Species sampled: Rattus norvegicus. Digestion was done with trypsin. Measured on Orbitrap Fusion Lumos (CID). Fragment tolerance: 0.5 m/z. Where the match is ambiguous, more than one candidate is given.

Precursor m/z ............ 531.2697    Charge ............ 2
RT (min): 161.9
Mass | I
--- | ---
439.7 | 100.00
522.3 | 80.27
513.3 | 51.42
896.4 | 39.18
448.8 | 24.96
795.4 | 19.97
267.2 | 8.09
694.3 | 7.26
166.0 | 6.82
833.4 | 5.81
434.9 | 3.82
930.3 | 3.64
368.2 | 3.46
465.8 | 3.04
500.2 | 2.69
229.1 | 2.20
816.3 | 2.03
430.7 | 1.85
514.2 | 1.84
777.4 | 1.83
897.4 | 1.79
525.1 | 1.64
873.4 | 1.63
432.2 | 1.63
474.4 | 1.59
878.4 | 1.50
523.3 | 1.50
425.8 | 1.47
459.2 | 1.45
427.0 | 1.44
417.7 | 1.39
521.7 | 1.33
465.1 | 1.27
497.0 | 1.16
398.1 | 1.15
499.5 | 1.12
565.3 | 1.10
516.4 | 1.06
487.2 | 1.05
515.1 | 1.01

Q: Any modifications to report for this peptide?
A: Yes, it has a TMT 6/10/11-plex tag on the N-terminus.

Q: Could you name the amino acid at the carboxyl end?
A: Phenylalanine [F].

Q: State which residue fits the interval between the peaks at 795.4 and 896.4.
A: The gap comes to 101.0. The residue that fits is threonine (T), residue mass 101.0.

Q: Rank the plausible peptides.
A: {"(+229.16)-FSTETTF": "95%"}

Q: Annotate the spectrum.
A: p-H2O^2+ (522.3), b6 (896.4), b5 (795.4), y2 (267.2), b4 (694.3), y1 (166.0), y3 (368.2), b6 isotope (897.4)